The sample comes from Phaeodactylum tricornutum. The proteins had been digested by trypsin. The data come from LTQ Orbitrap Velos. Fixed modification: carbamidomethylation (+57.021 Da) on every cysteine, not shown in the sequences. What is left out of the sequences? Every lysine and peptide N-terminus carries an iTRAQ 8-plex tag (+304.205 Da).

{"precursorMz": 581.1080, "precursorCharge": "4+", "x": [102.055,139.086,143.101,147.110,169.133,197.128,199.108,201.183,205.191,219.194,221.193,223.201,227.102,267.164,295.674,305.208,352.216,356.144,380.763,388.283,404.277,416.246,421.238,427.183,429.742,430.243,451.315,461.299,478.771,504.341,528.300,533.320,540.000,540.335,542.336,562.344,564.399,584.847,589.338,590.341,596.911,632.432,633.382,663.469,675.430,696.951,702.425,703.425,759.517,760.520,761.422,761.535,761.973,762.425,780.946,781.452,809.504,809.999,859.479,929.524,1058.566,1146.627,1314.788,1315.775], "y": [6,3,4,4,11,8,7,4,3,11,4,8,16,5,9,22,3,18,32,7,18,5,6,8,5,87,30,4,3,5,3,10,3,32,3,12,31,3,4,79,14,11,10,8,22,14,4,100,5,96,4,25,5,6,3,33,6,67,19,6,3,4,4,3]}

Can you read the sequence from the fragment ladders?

The uncharged mass of the precursor at m/z 581.1080 (4+) is 2320.403 Da.

y series, read from the C-terminus, beginning at water plus a proton (19.018):
y1 451.315: +432.297 = K(+304.21)
y2 564.399: +113.084 = L/I
y3 663.469: +99.070 = V
y4 760.520: +97.051 = P
How far from the last y ion to MH+? 1560.89 = a gap, left open

From a start of one proton (1.007), the b ions read from the N-terminal end:
b1 404.277: +403.270 = V with the terminal +304.21
b2 533.320: +129.043 = E
b3 590.341: +57.021 = G
b4 703.425: +113.084 = L/I
b6 929.524: +226.099 = perhaps E + P (order unknown)
b7 1058.566: +129.042 = E

b 1058.566 plus y 760.520 differs from the neutral mass plus two protons by 503.33 = perhaps A + K(+304.21) (order unknown)

Combined: VEGL(226.099 Da)E(503.33 Da)PVLK. These steps give only the mass of each gap. L is written for L/I.

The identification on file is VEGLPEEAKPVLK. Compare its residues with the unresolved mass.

The gap of 226.099 is PE, calculated 226.095.
The gap of 503.33 is AK(itraq8), calculated 503.337.
Calculated mass 2320.413 Da; observed 2320.403 Da.

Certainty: 0.99
Assignments: 451.32 y1, 564.40 y2, 663.47 y3, 760.52 y4, 380.76 y4(2+), 596.91 y5(2+), 632.43 y6(2+), 696.95 y7(2+), 810.00 y9(2+), 540.34 y9(3+), 404.28 b1, 533.32 b2, 590.34 b3, 703.43 b4, 929.52 b6, 1058.57 b7, 781.45 b9(2+), 562.34 a3, 675.43 a4, 169.13 int(PV-CO), 197.13 int(PV), 199.11 int(PE-CO), 227.10 int(PE), 356.14 int(PEE), 427.18 int(PEEA), 504.34 int(AK), 633.38 int(EAK), 762.43 int(EEAK), 859.48 int(PEEAK), 102.06 immonium E